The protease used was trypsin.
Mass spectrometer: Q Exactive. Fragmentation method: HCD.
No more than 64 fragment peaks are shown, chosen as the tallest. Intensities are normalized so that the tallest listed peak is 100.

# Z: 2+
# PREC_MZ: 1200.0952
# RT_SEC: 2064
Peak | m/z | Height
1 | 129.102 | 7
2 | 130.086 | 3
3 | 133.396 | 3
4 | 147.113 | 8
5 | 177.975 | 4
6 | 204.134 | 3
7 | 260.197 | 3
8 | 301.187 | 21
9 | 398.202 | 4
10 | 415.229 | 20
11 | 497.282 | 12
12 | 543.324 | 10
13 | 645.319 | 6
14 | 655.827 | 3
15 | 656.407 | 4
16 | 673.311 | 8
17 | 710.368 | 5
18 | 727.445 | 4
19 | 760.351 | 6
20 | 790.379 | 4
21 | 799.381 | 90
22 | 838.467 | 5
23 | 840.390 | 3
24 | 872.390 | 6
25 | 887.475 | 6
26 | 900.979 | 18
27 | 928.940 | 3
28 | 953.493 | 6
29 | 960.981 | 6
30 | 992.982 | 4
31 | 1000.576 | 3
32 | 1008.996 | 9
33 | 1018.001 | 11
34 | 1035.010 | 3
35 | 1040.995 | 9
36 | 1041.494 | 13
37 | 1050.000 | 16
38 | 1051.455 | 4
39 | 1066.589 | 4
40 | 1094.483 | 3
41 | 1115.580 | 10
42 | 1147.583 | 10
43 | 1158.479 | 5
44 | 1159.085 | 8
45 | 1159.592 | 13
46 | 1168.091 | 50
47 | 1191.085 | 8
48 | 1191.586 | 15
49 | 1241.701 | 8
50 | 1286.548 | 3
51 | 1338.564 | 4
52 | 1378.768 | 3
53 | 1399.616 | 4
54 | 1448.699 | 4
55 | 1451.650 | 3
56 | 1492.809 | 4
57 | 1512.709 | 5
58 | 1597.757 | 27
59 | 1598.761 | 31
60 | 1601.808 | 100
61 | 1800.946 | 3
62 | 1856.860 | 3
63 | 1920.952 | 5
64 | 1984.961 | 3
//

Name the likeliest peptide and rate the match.
* MSIFGHSM(+15.99)GGHGALIC(+57.02)ALKNPGK (99%)

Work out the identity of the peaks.
1168.09 -> precursor-CH4SO++ | 301.19 -> y3 | 415.23 -> y4 | 1050.00 -> b20++ | 1191.59 -> precursor-NH3++ | 1041.49 -> b20-NH3++ | 543.32 -> y5 | 1041.00 -> b20-H2O++ | 147.11 -> y1 | 673.31 -> b6 | 1191.09 -> precursor-H2O++ | 1241.70 -> y12 | 129.10 -> y1-H2O | 760.35 -> b7 | 645.32 -> a6 | 887.48 -> y8 | 960.98 -> y19++ | 872.39 -> b17++ | 1158.48 -> b11 | 1512.71 -> b15 | 1920.95 -> y19 | 656.41 -> y6 | 1492.81 -> y15 | 727.45 -> y7 | 1448.70 -> b15-CH4SO | 992.98 -> b19++ | 1399.62 -> b14 | 398.20 -> y4-NH3 | 130.09 -> y1-NH3 | 204.13 -> y2 | 1856.86 -> b18 | 1286.55 -> b13 | 1378.77 -> y13 | 928.94 -> b18++ | 1094.48 -> b11-CH4SO | 1984.96 -> b19